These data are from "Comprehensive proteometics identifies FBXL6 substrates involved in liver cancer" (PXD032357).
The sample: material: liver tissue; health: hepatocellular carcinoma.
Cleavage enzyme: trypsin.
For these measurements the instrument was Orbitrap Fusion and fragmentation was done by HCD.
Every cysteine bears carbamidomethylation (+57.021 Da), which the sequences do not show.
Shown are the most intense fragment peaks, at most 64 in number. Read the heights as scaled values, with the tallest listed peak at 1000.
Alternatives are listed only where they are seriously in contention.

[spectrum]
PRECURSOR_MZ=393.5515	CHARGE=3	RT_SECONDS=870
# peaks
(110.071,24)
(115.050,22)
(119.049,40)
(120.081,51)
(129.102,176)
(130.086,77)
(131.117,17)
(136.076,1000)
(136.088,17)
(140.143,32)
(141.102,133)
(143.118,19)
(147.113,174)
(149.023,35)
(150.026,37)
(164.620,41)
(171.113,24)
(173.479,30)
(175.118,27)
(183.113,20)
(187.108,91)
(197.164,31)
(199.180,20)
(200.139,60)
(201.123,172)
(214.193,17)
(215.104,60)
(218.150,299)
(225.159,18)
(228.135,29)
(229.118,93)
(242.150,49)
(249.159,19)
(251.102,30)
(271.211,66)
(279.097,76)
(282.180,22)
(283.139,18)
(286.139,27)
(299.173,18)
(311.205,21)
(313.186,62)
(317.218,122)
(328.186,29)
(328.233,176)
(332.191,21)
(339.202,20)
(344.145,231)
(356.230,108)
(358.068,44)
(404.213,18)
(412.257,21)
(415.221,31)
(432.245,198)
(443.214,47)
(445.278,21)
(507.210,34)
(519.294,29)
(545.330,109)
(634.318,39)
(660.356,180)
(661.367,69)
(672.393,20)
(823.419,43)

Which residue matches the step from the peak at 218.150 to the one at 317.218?
A gap of 99.068 fits valine (V), residue mass 99.068.

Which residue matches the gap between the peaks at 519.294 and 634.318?
The residue mass of aspartate (D) is 115.027, which matches the gap of 115.024.

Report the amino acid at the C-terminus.
Lysine (K).

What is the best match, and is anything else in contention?
K[+114.0429]LYDIDVAK (prob. 0.99)

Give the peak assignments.
147.11 = y(1) | 218.15 = y(2) | 317.22 = y(3) | 432.25 = y(4) | 545.33 = y(5) | 660.36 = y(6) | 823.42 = y(7) | 356.23 = b(2) | 519.29 = b(3) | 634.32 = b(4) | 129.10 = y(1)-H2O | 130.09 = y(1)-NH3 | 200.14 = y(2)-H2O | 201.12 = y(2)-NH3 | 415.22 = y(4)-NH3 | 339.20 = b(2)-NH3 | 328.23 = a(2) | 143.12 = internal-VA-CO | 171.11 = internal-VA | 187.11 = internal-DV-CO | 215.10 = internal-DV | 229.12 = internal-DI | 251.10 = internal-YD-CO | 279.10 = internal-YD | 286.14 = internal-DVA | 328.19 = internal-IDV | 344.15 = internal-DID | 443.21 = internal-DIDV | 507.21 = internal-YDID | 136.08 = imm(Y)